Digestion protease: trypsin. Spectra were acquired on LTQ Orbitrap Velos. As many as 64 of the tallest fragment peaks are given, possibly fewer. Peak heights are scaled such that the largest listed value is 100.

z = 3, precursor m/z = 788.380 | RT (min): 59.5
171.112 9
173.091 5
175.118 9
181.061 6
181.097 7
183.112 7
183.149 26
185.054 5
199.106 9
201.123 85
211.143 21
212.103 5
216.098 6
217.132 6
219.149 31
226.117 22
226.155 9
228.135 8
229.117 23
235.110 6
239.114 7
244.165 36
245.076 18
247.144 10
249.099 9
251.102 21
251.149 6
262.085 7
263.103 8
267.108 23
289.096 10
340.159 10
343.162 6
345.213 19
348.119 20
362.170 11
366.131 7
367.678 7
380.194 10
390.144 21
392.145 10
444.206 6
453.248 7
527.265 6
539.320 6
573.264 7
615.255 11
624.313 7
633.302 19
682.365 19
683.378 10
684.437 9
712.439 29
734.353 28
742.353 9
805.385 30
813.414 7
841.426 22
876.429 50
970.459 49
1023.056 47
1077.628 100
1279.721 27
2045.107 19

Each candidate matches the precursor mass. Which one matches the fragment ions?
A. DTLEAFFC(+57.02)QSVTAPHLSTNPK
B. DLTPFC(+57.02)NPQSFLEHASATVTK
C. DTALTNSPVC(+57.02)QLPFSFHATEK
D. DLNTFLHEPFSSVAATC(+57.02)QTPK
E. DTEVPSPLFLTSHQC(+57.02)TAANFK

D = DLNTFLHEPFSSVAATC(+57.02)QTPK. In terms of matched b and y ions, the counts are 1 for A, 1 for B, 0 for C, 12 for D and 0 for E.

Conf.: 99%
Interpreted peaks: 244.165 [y(2)], 345.213 [y(3)], 633.302 [y(5)], 734.353 [y(6)], 367.678 [y(6)^2], 805.385 [y(7)], 876.429 [y(8)], 229.117 [b(2)], 343.162 [b(3)], 444.206 [b(4)], 841.426 [b(7)], 970.459 [b(8)], 226.155 [y(2)-18], 228.135 [y(4)-18^2], 573.264 [b(5)-18], 201.123 [a(2)], 380.194 [internal LHE], 390.144 [internal TC(+57.02)Q]